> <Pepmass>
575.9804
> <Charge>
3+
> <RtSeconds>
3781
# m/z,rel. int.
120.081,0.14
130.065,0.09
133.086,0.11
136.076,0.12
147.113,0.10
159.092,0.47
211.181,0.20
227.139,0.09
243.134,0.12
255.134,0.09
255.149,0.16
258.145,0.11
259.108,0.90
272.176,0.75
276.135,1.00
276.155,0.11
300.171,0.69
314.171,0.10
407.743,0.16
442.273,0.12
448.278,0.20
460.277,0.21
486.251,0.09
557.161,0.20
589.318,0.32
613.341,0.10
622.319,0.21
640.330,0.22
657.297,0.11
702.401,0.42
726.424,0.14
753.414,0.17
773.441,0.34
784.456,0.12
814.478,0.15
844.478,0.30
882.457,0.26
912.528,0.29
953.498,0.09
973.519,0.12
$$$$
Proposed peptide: IPSTPGSLEAALEALEK [99%]
Elemental formula: C76H128N18O27; Monoisotopic mass: 1724.9196 Da; Matched intensity: 32%; Backbone bonds with an ion: 9 of 16; Taxon: Synechocystis sp.; Precursor neutral mass: 1724.919 Da
Matched peaks: {"147.113": "y1+", "276.155": "y2+", "460.277": "y4+", "589.318": "y5+", "702.401": "y6+", "773.441": "y7+", "844.478": "y8+", "973.519": "y9+", "640.330": "b7+", "753.414": "b8+", "882.457": "b9+", "953.498": "b10+", "258.145": "y2-H2O+", "622.319": "b7-H2O+", "314.171": "LEA internal"}

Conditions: The sample was taken from Synechocystis sp. PCC 6803 substr. GT-I. The sample: strain: PCC 6803 substrain GT-I; material: cells; medium: BG-11; setting: turbidostat photobioreactor, artificial day-night light regime, 7% CO2. The digesting enzyme was trypsin. Instrument and fragmentation method: Q Exactive HF, HCD.